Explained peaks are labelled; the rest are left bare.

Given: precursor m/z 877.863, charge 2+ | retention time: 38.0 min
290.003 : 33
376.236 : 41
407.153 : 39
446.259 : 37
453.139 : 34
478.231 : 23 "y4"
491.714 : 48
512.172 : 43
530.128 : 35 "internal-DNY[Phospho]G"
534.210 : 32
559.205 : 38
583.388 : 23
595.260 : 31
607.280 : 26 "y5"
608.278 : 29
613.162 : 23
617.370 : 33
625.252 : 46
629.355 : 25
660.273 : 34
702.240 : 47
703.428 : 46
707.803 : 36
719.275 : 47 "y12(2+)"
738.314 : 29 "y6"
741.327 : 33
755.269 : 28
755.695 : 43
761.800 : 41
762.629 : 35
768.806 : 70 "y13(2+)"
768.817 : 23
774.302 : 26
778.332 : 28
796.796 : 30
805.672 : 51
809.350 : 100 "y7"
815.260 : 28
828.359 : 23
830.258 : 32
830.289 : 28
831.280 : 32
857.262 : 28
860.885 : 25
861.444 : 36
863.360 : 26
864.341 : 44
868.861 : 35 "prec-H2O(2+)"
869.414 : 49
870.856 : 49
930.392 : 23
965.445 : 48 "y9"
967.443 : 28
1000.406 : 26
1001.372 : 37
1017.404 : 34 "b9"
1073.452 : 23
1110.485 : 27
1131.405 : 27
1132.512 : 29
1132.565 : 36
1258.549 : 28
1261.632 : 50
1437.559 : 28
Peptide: AFVDNY[Phospho]GVAMEMAEK
Conf.: 0.99
Other candidates: none
Share of listed intensity explained: 20%
Bonds covered: 7 of 14
Measured neutral mass: 1753.711 Da

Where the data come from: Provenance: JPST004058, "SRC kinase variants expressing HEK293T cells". Sample: Homo sapiens. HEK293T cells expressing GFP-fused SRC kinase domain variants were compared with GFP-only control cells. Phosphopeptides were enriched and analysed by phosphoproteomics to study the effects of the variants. Conditions of this sample: strain: HEK293T; material: cell lysate; extract: TiO2 phosphopeptide enrichment. Protease used: trypsin.